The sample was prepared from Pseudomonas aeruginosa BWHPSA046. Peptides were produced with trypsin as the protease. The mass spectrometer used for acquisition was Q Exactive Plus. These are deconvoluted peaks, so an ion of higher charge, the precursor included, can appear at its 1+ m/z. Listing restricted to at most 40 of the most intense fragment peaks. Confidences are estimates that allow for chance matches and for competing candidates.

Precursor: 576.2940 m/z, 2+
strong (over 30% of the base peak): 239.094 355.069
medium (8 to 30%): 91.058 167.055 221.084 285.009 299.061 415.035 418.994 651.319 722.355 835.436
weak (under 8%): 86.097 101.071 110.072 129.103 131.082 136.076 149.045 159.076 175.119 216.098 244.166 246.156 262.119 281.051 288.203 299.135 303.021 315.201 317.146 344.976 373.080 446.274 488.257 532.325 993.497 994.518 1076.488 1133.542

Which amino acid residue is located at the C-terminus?
Arginine, symbol R.

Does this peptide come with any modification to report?
No modification to report.

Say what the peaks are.
m/z 175.12: y1 +R
m/z 488.26: y4 +GQQ
m/z 651.32: y5 +Y
m/z 722.36: y6 +A
m/z 835.44: y7 +L
m/z 993.50: y9 +GT
m/z 159.08: b2 +SA
m/z 216.10: b3 +G
m/z 317.15: b4 +T
m/z 299.14: b4-H2O
m/z 131.08: a2
m/z 86.10: imm. L/I
m/z 101.07: imm. Q
m/z 136.08: imm. Y

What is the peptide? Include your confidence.
SAGTLAYGQQR (high)

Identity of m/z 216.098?
The signal at m/z 216.098 corresponds to b3, namely the first 3 residues (SAG), charge 1+.

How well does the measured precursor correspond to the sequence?
The deviation from the calculated m/z of 576.2938 is +0.3 ppm.